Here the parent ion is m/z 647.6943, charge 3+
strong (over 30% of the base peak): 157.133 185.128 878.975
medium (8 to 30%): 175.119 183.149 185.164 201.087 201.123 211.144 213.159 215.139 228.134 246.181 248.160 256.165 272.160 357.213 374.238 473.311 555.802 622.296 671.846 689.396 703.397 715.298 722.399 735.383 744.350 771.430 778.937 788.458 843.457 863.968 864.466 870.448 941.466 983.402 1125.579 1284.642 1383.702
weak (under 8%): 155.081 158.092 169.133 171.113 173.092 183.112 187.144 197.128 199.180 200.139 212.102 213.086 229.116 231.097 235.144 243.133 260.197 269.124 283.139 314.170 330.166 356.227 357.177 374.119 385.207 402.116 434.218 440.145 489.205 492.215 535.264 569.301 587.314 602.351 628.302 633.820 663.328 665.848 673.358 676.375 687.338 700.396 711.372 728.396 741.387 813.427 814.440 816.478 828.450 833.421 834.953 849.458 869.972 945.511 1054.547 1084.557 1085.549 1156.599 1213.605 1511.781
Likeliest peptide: ALAELLRENDLTEVQVK, probability 0.99
Modifications: none; Chemical formula: C84H145N23O29; Monoisotopic mass: 1940.0579 Da; Explained intensity: 41%; Backbone bonds with an ion: 11 of 16; Protein match: Biotin carboxyl carrier protein of acetyl-CoA carboxylase (accB, Q5LUP2); Protein positions: 15-31; Protein's organism: Ruegeria pomeroyi; Residues the ladder does not order: A1-L2, R7-D10, V16-K17
Identified fragments:
y2 246.18
y3 374.24
y4 473.31
y5 602.35
y6 703.40
y7 816.48
y11^2 665.85
y12^2 722.40
y13^2 778.94
y14^2 843.46
y15^2 878.98
b2 185.13
b3 256.17
b4 385.21
b10 1125.58
y3-H2O 356.23
y3-NH3 357.21
y10-H2O 1156.60
y14-NH3^2 834.95
y15-H2O^2 869.97
y15-NH3^2 870.45
a2 157.13
internal-LAE 314.17
internal-DLT 330.17
internal-EVQ 357.18

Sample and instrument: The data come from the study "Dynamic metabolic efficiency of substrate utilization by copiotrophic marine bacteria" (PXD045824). Species in the dataset: Alteromonas macleodii and Ruegeria pomeroyi DSS-3. Conditions of this sample: strain: DSS-3; material: cells; medium: acetate. Proteolysis: trypsin. The instrument was Orbitrap Fusion.